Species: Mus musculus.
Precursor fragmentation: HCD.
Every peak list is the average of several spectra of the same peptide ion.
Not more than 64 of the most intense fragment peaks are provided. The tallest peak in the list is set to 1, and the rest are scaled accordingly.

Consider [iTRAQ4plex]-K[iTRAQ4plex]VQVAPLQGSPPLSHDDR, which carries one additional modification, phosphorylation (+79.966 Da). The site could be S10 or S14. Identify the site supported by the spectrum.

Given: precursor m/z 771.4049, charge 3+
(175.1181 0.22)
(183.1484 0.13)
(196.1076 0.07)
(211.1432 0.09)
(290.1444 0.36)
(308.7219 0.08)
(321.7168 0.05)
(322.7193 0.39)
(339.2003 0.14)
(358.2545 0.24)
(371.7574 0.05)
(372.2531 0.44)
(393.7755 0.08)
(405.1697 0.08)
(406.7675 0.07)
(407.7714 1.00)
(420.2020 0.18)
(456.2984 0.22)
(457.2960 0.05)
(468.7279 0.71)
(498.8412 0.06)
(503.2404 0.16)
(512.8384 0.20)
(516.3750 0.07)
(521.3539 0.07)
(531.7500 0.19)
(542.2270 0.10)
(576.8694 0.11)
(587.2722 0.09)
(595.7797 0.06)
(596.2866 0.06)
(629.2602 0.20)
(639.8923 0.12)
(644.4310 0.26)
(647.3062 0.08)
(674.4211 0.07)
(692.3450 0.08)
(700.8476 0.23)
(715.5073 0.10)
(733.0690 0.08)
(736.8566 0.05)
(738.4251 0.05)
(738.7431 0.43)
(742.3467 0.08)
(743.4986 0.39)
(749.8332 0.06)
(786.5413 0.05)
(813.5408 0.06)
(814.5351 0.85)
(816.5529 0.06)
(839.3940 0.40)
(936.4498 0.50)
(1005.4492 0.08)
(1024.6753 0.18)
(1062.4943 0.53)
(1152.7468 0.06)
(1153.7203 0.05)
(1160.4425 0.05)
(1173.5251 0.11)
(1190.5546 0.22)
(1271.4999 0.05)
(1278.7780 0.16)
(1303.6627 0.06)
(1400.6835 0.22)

The answer is S10, corresponding to [iTRAQ4plex]-K[iTRAQ4plex]VQVAPLQGS[Phospho]PPLSHDDR. When tested against y8++ at 468.7279, y7+ at 839.3940 and y8+ at 936.4498, the placement at S10 holds and the placement at S14 does not.

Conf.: 0.99
Assigned peaks:
175.12 y1+
183.15 PL-CO internal
211.14 PL internal
290.14 y2+
322.72 b3++
339.20 PLQ internal
372.25 b4++
405.17 y3+
407.77 b5++
420.20 y7++
456.30 b6++
468.73 y8++
503.24 y9-H3PO4++
512.84 b7++
516.38 b2+
531.75 y10-H3PO4++
542.23 y4+
576.87 b8++
595.78 y11-H3PO4++
596.29 y11-H3PO4++ iso1
629.26 y5+
639.89 b10-H3PO4++
644.43 b3+
647.31 PPLSHD internal
700.85 y13-H3PO4++
715.51 a4+
738.74 precursor-H3PO4+++
742.35 y6+
743.50 b4+
749.83 y13++
786.54 a5+
814.54 b5+
839.39 y7+
936.45 y8+
1024.68 b7+
1062.49 y10-H3PO4+
1190.55 y11-H3PO4+
1271.50 y11-NH3+
1278.78 b10-H3PO4+
1400.68 y13-H3PO4+